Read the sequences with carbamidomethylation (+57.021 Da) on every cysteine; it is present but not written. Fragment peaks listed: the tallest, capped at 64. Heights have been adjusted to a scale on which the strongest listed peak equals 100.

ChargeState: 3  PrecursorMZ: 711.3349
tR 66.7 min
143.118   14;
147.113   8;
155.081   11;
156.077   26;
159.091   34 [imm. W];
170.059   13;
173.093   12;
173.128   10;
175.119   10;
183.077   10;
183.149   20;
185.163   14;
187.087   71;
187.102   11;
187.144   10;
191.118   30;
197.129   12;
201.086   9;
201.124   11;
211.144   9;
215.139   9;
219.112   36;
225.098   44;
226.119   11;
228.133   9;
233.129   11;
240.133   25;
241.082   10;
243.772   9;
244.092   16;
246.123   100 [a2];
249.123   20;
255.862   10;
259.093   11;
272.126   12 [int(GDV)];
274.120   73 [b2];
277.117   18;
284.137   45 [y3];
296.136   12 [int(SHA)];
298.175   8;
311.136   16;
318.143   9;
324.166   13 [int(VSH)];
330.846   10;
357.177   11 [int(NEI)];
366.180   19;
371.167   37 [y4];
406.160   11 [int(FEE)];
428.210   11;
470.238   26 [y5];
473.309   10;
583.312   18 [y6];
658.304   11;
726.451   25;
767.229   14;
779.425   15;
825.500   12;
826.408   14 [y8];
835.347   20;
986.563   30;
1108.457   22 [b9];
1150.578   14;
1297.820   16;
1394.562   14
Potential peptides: {"SWFEEEKGDVVNEIVSHAG": 0.90}
Modified residues: none; Chemical formula: C94H138N24O33; Calculated monoisotopic mass: 2130.9858 Da; Error: -1.4 ppm; Matched intensity: 35%; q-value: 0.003; Source protein: Adenylyl cyclase-associated protein (MMYC01_200102, A0A150ASL5); Residues: 515-533; Protein's organism: Madurella mycetomatis; Order not shown by the fragments: S1-W2, F3-D9, N12-E13, H17-G19

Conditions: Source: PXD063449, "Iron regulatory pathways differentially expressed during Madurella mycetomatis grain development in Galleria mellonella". The origin of the sample is Madurella mycetomatis. Mycelia grown 7 days in iron-deplete medium, ground in liquid nitrogen, SDS lysis, FASP tryptic digest; 250 ng peptides on Dionex RSLCnano with Q Exactive, 2 h 13 min gradient, Top15 DDA; Proteome Discoverer search. Sample conditions: strain: MM55; material: mycelia; treatment: iron limitation; time: 7 days; medium: iron-deplete yeast nitrogen base with glucose and glutamine, pH 6.5; extract: SDS lysate, FASP tryptic digest. Peptides were generated by digestion with trypsin. Fragmentation by HCD; spectra measured on Q Exactive.